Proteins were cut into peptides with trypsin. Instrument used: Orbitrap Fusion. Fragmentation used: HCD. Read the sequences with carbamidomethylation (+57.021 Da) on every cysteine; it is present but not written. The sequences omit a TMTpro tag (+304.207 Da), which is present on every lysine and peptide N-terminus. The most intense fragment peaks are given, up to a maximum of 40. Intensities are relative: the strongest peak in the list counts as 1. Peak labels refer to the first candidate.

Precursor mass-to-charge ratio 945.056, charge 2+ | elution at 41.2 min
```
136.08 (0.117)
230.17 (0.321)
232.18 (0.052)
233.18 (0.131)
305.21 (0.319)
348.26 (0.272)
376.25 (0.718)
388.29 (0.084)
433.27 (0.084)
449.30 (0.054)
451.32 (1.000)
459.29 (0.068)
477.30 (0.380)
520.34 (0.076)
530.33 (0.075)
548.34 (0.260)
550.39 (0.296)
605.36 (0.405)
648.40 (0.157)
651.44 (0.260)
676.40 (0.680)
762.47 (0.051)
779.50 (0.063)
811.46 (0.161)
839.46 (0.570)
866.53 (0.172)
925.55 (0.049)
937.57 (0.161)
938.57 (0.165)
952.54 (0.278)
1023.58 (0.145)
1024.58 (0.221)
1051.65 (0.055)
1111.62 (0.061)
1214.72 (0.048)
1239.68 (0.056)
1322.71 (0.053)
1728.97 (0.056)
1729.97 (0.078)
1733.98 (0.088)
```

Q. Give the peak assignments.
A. {"451.32": "y1", "550.39": "y2", "651.44": "y3", "779.50": "y4", "866.53": "y5", "937.57": "y6", "376.25": "b1", "477.30": "b2", "548.34": "b3", "605.36": "b4", "676.40": "b5", "839.46": "b6", "952.54": "b7", "1023.58": "b8", "762.47": "y4-NH3", "459.29": "b2-H2O", "530.33": "b3-H2O", "348.26": "a1", "449.30": "a2", "520.34": "a3", "648.40": "a5", "811.46": "a6", "136.08": "imm Y", "305.21": "tag ion", "938.57": "y6+i"}

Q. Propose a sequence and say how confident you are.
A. ATAGAYIASQTVK
Est. probability: 99%
Alternatives: none

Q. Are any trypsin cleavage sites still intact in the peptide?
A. None were missed.

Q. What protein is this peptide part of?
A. Proteasome subunit beta (Psmb5, G3V7Q6), residues 79 to 91.

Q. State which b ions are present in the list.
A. b1, b2, b3, b4, b5, b6, b7 and b8.